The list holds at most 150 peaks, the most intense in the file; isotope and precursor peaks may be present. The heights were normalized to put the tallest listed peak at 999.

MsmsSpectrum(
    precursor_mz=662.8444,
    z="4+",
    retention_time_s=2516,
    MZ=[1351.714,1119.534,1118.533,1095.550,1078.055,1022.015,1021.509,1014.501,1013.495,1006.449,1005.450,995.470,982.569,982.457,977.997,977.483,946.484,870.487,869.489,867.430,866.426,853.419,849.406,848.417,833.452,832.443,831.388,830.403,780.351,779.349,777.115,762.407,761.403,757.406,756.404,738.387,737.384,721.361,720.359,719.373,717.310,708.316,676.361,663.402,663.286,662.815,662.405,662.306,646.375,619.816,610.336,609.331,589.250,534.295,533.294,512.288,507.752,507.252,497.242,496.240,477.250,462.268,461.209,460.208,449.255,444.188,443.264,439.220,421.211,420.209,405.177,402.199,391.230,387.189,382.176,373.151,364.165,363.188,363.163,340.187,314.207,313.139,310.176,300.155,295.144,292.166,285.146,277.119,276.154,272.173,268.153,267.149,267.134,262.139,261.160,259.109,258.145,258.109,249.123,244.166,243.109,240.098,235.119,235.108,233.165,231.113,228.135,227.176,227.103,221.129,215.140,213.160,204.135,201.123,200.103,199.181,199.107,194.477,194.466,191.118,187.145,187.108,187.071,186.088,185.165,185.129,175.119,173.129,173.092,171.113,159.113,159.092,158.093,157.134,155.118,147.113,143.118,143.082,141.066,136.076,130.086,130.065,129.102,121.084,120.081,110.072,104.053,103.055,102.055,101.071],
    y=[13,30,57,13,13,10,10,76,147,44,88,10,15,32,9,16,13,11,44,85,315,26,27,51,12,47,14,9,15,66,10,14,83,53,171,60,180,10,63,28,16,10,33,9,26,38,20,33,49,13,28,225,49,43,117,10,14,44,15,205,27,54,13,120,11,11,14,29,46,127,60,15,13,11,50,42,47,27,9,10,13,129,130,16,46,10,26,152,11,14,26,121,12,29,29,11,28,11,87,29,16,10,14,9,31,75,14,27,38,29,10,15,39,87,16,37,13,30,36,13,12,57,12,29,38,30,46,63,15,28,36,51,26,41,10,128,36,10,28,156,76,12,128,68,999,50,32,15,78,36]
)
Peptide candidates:
#1 FFSLLSGSLNSHGLELNADILGTDK, probability 99%
Modifications: none
Molecular formula: C118H186N30O39
Monoisotopic mass: 2647.3493 Da
Precursor mass error: -0.3 ppm
Matched intensity: 36%
Bonds covered: 11 of 24
Organism: Homo sapiens
Measured neutral mass: 2647.348 Da
Order not fixed by the main ion series: L4-L16
Assigned peaks: E immonium (102.06), H immonium (110.07), F immonium (120.08), F immonium iso1 (121.08), y1-H2O (129.10), y1-NH3 (130.09), y1 (147.11), y3-H2O(2+) (173.09), y5-H2O(2+) (258.15), y2 (262.14), y5(2+) (267.15), b2 (295.14), internal-GLE (300.16), internal-SLL (314.21), y3 (363.19), b3-H2O (364.17), b3 (382.18), internal-LGTD (387.19), y4-H2O (402.20), y4 (420.21), y4 iso1 (421.21), b4-H2O (477.25), y5 (533.29), y5 iso1 (534.30), y6 (646.38), y22(3+) (756.40), y7 (761.40), y7 iso1 (762.41), y8 (832.44), y8 iso1 (833.45), y9 (946.48)

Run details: Organism: Homo sapiens. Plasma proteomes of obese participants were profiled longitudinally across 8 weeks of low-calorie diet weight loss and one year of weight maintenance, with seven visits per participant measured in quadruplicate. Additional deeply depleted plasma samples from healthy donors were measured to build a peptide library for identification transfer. Conditions of this sample: material: blood plasma; clinical group: obesity; extract: undepleted plasma digest. Digestion protease: trypsin. How were the ions fragmented? By HCD.